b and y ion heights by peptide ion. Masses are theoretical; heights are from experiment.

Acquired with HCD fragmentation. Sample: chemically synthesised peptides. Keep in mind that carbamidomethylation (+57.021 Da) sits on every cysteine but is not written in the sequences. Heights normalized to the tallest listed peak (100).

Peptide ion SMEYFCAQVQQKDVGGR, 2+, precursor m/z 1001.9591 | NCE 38
175.1190/13% y1
219.0798/68% b2
232.1404/5% y2
289.1619/29% y3
348.1224/83% b3
388.2303/100% y4
503.2572/33% y5
511.1857/14% b4
593.3204/3% y11²⁺
631.3522/21% y6
658.2542/5% b5
673.3357/6% y12²⁺
746.8699/7% y13²⁺
759.4108/26% y7
818.2848/1% b6
828.4016/3% y14²⁺
887.4694/46% y8
958.4431/4% y16²⁺
986.5378/51% y9
1017.3805/2% b8
1114.5963/33% y10
1185.6334/48% y11
1345.6641/49% y12
1492.7325/23% y13
1655.7959/5% y14
1784.8385/1% y15

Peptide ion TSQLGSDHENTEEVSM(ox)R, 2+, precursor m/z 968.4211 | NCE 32
175.1190/40% y1
189.0870/20% b2
317.1456/100% b3
322.1544/20% y2
409.1864/70% y3
430.2296/40% b4
487.2511/10% b5
508.2548/40% y4
574.2831/20% b6
624.2697/40% y10²⁺
637.2974/30% y5
689.3101/20% b7
725.2992/20% y12²⁺
753.8099/100% y13²⁺
766.3400/40% y6
810.3519/100% y14²⁺
826.3690/70% b8
867.3876/30% y7
874.3812/30% y15²⁺
917.8972/40% y16²⁺
955.4116/70% b9
981.4306/80% y8
1069.4545/30% b10
1110.4731/60% y9
1170.5022/20% b11
1247.5321/70% y10
1299.5448/60% b12
1362.5591/30% y11
1428.5874/50% b13
1506.6125/100% y13
1527.6558/40% b14
1619.6965/20% y14

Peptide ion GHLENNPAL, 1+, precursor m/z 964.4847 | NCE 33
195.0876/100% b2
300.1918/25% y3
308.1717/82% b3
437.2143/50% b4
551.2573/32% b5
665.3002/68% b6
770.4043/5% y7
833.3900/9% b8

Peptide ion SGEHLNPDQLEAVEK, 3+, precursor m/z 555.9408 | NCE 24
145.0608/1% b2
147.1128/5% y1
276.1554/8% y2
319.6483/6% b6²⁺
344.6974/7% y6²⁺
368.1747/8% b7²⁺
375.2238/5% y3
408.7267/5% y7²⁺
411.1623/3% b4
425.6881/44% b8²⁺
446.2609/21% y4
489.7174/40% b9²⁺
514.7666/37% y9²⁺
524.2463/11% b5
546.2595/13% b10²⁺
571.7880/2% y10²⁺
575.3035/66% y5
610.7808/5% b11²⁺
638.2892/100% b6
646.2993/4% b12²⁺
688.3876/56% y6
816.4462/44% y7
850.3690/21% b8
931.4731/4% y8
978.4276/19% b9
1028.5259/2% y9

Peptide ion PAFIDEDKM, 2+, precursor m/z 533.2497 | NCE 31
150.0583/54% y1
169.0972/100% b2
278.1533/24% y2
316.1656/77% b3
393.1802/20% y3
429.2496/13% b4
522.2228/15% y4
544.2766/20% b5
637.2498/42% y5
673.3192/8% b6
788.3461/18% b7
897.4022/68% y7
916.4411/5% b8
968.4393/45% y8